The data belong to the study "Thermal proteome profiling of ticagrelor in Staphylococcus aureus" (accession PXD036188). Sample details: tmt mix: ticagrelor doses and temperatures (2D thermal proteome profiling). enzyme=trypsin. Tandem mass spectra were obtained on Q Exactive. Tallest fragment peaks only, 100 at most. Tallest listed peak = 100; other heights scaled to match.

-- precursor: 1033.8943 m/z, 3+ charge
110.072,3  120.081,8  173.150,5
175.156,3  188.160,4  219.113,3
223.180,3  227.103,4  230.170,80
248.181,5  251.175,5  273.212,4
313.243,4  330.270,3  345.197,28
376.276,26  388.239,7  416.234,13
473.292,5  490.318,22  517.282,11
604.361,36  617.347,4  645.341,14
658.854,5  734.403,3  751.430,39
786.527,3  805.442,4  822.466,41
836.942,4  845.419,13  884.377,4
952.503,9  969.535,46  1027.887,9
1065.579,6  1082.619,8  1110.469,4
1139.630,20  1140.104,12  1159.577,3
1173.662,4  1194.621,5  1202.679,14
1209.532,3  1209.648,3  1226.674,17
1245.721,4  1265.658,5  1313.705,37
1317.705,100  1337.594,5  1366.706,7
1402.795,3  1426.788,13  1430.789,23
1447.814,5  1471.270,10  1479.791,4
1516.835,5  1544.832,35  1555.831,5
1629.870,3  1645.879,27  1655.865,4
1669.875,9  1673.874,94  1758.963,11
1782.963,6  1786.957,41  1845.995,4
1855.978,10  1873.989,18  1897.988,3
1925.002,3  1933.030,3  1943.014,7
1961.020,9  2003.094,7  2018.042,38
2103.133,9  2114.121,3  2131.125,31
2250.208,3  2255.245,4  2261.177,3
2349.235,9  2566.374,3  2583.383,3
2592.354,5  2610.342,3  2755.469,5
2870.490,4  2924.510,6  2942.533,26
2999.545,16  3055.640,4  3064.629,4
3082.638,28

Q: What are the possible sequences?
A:
1. (+229.16)-DATQAEK(+229.16)DINEISSGIFAFNNK(+229.16), 99%

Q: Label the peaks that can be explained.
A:
120.081 Imm-F
219.113 int FA
230.170 cleaved tag
345.197 b1
376.276 y1
388.239 a2
416.234 b2
473.292 y2-NH3
490.318 y2
517.282 b3
604.361 y3
617.347 a4
645.341 b4
734.403 y4-NH3
751.430 y4
805.442 y5-NH3
822.466 y5
845.419 b6
952.503 y6-NH3
969.535 y6
1027.887 prec-H2O+++
1082.619 y7
1139.630 y8
1202.679 b7
1209.648 y9-NH3
1226.674 y9
1313.705 y10
1317.705 b8
1402.795 a9
1426.788 y11
1430.789 b9
1516.835 a10
1544.832 b10
1555.831 y12
1645.879 a11
1655.865 b11-H2O
1669.875 y13
1673.874 b11
1758.963 a12
1782.963 y14
1786.957 b12
1845.995 a13
1855.978 b13-H2O
1873.989 b13
1897.988 y15
1933.030 a14
1943.014 b14-H2O
1961.020 b14
2018.042 b15
2103.133 a16
2131.125 b16
2255.245 y16
2261.177 b17-NH3
2349.235 b18
2566.374 y19-NH3
2583.383 y19
2592.354 b20-H2O
2610.342 b20
2755.469 y21

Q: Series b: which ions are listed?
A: b1, b2, b3, b4, b6, b7, b8, b9, b10, b11, b12, b13, b14, b15, b16, b18 and b20.